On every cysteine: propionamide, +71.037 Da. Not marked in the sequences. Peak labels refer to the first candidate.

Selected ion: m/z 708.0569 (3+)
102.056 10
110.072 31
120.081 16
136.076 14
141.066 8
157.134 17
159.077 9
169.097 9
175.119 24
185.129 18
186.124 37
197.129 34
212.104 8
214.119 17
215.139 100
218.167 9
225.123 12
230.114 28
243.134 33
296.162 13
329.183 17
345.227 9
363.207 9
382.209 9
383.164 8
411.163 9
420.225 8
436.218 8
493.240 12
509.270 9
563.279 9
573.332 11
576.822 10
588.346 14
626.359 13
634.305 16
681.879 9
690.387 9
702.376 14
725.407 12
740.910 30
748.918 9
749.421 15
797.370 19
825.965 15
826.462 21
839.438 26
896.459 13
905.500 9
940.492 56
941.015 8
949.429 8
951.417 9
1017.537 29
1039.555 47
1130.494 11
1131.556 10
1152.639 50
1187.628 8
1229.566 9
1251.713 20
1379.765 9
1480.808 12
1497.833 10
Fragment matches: a1 = 102.056 | imm. H = 110.072 | int(GT-H2O) = 141.066 | int(LA-CO) = 157.134 | int(GT) = 159.077 | y1 = 175.119 | int(LA) = 185.129 | int(TQ-H2O) = 212.104 | a2 = 215.139 | b2-H2O = 225.123 | int(TQ) = 230.114 | b2 = 243.134 | b3-H2O = 296.162 | int(TQV) = 329.183 | y3 = 345.227 | y7^2 = 420.225 | y5 = 573.332 | y10^2 = 576.822 | y11^2 = 626.359 | y12-NH3^2 = 681.879 | y12^2 = 690.387 | y6 = 702.376 | y13^2 = 740.910 | y15^2 = 825.965 | y15^2 M+1 = 826.462 | y7 = 839.438 | y8 = 940.492 | y9 = 1039.555 | y10 = 1152.639 | y11 = 1251.713 | y12 = 1379.765 | y13 = 1480.808
Peptide matches: {"ELAGTGITQVIVTHEVEVAR": 0.99}
PTMs: none; Calculated mass: 2121.1430 Da; Precursor error: +2.8 ppm; Intensity explained: 63%; Backbone bonds with an ion: 13 of 19; Observed mass: 2121.149 Da; Residues whose order the peaks leave open: E1-L2, A3-T5, G6-I7, V16-E17, V18-A19

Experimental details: Protease: trypsin. Instrument for these spectra: Q Exactive.